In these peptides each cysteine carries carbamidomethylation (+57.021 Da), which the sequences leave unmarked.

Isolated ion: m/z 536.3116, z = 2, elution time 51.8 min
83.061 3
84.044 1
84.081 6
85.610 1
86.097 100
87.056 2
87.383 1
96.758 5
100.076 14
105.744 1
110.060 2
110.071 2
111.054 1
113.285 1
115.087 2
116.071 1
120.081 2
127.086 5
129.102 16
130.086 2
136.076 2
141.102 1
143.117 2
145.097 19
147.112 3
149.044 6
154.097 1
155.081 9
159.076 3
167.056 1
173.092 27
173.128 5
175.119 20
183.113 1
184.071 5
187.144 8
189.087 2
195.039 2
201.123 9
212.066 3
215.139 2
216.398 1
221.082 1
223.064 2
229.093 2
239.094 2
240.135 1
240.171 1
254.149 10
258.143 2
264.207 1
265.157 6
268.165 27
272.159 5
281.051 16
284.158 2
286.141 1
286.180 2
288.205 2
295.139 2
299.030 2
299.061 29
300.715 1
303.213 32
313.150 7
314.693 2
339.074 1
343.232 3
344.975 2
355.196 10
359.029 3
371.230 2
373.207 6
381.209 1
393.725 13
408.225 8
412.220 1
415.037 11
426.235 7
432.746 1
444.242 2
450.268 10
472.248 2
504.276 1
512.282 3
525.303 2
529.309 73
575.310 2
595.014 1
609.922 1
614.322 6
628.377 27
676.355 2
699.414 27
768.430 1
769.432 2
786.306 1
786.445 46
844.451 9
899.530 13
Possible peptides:
1) ATLSAVPEKR [confident, 99%]
Modifications: none; Precursor error: +0.2 ppm; Explained intensity: 70%; Cleavages seen: 7 of 9; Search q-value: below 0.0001; Protein match: ATP synthase subunit d, mitochondrial (TRIADDRAFT_36784, B3SCZ7); Protein positions: 38-47; Observed mass: 1070.609 Da; Residues whose order the peaks leave open: A1-T2, P7-E8
Explained peaks:
  175.119 y1
  303.213 y2
  529.309 y4
  628.377 y5
  314.693 y5^2
  699.414 y6
  786.445 y7
  393.725 y7^2
  899.530 y8
  450.268 y8^2
  173.092 b2
  373.207 b4
  444.242 b5
  512.282 y4-NH3
  768.430 y7-H2O
  155.081 b2-H2O
  268.165 b3-H2O
  355.196 b4-H2O
  426.235 b5-H2O
  525.303 b6-H2O
  145.097 a2
  159.076 internal SA
  173.128 internal LS-CO
  183.113 internal LS-H2O
  187.144 internal TL-CO
  201.123 internal LS
  215.139 internal TL
  240.135 internal EK-H2O
  254.149 internal LSA-H2O
  258.143 internal EK
  272.159 internal LSA
  371.230 internal LSAV
  84.044 imm E-H2O
  84.081 imm K-NH3
  86.097 imm L/I

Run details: Origin (species): Trichoplax sp. H2. The protease used was trypsin. Note that the data were acquired on Q Exactive with HCD fragmentation.